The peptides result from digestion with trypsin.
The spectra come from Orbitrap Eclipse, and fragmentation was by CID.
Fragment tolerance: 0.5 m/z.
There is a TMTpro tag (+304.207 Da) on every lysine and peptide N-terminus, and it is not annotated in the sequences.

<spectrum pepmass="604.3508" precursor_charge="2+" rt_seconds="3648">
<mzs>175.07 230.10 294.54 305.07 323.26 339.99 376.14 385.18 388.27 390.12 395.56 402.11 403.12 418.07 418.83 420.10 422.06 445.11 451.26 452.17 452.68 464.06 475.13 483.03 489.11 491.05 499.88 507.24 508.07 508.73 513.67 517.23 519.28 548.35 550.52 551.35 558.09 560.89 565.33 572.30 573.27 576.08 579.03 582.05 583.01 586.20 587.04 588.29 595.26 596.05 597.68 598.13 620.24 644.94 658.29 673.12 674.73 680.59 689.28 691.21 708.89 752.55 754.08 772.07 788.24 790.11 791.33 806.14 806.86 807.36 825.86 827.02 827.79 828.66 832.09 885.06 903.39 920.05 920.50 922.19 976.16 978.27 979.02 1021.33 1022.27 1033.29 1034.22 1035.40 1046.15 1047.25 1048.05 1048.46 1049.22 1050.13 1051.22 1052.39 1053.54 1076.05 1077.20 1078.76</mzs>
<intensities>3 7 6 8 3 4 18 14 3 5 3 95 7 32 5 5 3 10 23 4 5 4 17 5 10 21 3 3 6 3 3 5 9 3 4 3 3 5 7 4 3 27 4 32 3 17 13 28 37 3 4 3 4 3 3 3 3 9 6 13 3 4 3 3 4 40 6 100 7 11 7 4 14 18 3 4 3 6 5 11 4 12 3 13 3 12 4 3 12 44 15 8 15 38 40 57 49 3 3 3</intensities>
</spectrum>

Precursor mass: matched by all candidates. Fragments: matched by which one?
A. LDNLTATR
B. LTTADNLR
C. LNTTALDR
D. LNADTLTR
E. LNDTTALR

(B)
Matched b and y ions: 6 for A, 15 for B, 6 for C, 5 for D and 7 for E.

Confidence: 0.99
Peaks accounted for:
- y1, 175.07
- y3, 402.11
- y5, 588.29
- y6, 689.28
- y7, 790.11
- b1, 418.07
- b2, 519.28
- b3, 620.24
- b4, 691.21
- b5, 806.14
- b7, 1033.29
- y3-NH3, 385.18
- b5-H2O, 788.24
- a1, 390.12
- a2, 491.05
- precursor-H2O²⁺, 595.26
- y3 M+1, 403.12
- b7 M+1, 1034.22